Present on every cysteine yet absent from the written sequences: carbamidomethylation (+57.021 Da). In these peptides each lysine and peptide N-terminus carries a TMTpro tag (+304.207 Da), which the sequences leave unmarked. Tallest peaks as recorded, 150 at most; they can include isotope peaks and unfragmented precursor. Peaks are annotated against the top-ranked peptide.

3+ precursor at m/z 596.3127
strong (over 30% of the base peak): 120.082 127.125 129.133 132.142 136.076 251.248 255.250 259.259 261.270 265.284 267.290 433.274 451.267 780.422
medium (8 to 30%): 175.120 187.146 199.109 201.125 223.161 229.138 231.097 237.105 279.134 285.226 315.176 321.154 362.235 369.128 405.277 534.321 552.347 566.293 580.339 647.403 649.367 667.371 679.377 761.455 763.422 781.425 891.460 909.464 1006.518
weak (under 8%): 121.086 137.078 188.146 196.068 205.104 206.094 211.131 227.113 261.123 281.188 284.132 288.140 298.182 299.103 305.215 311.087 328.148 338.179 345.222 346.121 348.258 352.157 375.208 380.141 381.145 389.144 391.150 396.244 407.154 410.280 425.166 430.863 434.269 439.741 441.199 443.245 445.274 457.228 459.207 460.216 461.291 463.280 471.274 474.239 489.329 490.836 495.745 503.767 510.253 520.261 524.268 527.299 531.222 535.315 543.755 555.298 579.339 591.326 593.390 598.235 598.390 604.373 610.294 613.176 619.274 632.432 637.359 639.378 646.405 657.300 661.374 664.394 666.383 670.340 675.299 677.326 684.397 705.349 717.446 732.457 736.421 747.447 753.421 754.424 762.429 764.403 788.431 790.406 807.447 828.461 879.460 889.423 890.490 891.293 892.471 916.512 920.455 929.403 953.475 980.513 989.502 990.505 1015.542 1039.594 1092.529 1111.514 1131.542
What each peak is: 120.082 = F immonium, 121.086 = F immonium iso1, 127.125 = reporter, 129.133 = reporter, 132.142 = reporter, 136.076 = Y immonium, 137.078 = Y immonium iso1, 175.120 = y1, 231.097 = internal-ET, 305.215 = whole tag, 321.154 = y2-NH3, 328.148 = internal-PET, 338.179 = y2, 362.235 = b1, 405.277 = a2, 433.274 = b2, 451.267 = y3, 459.207 = internal-ETLD, 503.767 = y8 2+, 552.347 = a3, 566.293 = y4, 580.339 = b3, 639.378 = a4, 649.367 = b4-H2O, 661.374 = y5-H2O, 667.371 = b4, 679.377 = y5, 780.422 = y6, 781.425 = y6 iso1, 891.460 = y7-H2O, 892.471 = y7-H2O iso1, 909.464 = y7, 989.502 = b7-H2O, 990.505 = b7-H2O iso1, 1006.518 = y8
Best hit: GAFSNPETLDLYR
P(correct): 99%
Other candidates: none
Modified residues: only the fixed ones
Elemental formula: C74[13C]7H124N18[15N]2O25
Theoretical neutral mass: 1785.9222 Da
Explained intensity: 48%
Precursor neutral mass: 1785.916 Da
Residues whose order the peaks leave open: none

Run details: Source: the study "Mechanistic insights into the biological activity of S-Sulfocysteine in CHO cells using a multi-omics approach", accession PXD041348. Source species: Cricetulus griseus. Recorded for this sample: run type: fraction series; strain: CHO-K1 GS; material: cells; extract: tryptic peptides, high pH reversed-phase fraction; fraction: fraction 2. Proteolysis was carried out with trypsin. Analysis was carried out on timsTOF Pro.